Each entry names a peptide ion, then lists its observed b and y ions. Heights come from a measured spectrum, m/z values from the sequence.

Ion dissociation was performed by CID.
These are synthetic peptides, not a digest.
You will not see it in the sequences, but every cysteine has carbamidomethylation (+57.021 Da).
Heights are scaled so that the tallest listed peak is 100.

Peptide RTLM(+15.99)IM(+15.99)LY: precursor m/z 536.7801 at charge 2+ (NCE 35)
182.081 23 y1
258.156 2 b2
295.165 43 y2
316.183 2 b5(2+)
371.240 5 b3
389.701 64 b6(2+)
442.201 21 y3
446.243 100 b7(2+)
518.276 31 b4
555.285 11 y4
631.360 26 b5
702.320 3 y5
778.395 91 b6
815.404 2 y6
891.479 71 b7

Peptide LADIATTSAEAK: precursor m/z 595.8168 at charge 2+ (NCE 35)
185.128 6 b2
218.150 6 y2
300.155 32 b3
347.193 9 y3
389.701 2 y8(2+)
413.239 25 b4
418.230 14 y4
484.277 41 b5
503.756 40 y10(2+)
505.262 22 y5
539.275 8 y11(2+)
585.324 14 b6
606.309 27 y6
686.372 11 b7
707.357 75 y7
773.404 11 b8
778.394 100 y8
844.441 6 b9
891.478 18 y9
973.484 10 b10
1006.505 43 y10
1044.521 8 b11

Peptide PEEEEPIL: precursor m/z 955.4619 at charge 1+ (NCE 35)
342.239 6 y3
356.145 19 b3
471.281 4 y4
485.188 17 b4
614.230 100 b5
711.283 12 b6
729.367 2 y6
824.367 55 b7

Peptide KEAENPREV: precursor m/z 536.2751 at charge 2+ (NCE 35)
258.145 7 b2
329.182 4 b3
403.230 2 y3
413.214 7 b7(2+)
458.225 20 b4
472.228 4 y8(2+)
477.736 37 b8(2+)
500.283 57 y4
572.267 7 b5
614.326 46 y5
743.368 20 y6
814.405 100 y7
943.448 91 y8
954.464 2 b8

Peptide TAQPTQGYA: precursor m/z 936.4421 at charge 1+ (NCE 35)
438.198 2 y4
499.251 2 b5
627.310 15 b6
636.299 100 y6
684.331 7 b7
764.357 25 y7
847.394 54 b8

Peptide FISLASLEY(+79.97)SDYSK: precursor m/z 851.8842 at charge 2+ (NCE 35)
261.160 2 b2
348.192 4 b3
397.208 4 y3
461.276 3 b4
486.173 1 y7(2+)
512.235 6 y4
532.313 6 b5
542.715 3 y8(2+)
599.267 9 y5
619.345 5 b6
621.750 3 y10(2+)
678.292 2 y11(2+)
721.808 11 y12(2+)
732.429 5 b7
778.350 6 y13(2+)
842.297 100 y6
861.472 2 b8
971.339 31 y7
1084.423 18 y8
1104.501 6 b9
1171.455 48 y9
1191.533 3 b10
1242.493 24 y10
1306.560 2 b11
1355.577 6 y11
1442.609 12 y12
1469.624 3 b12
1556.656 3 b13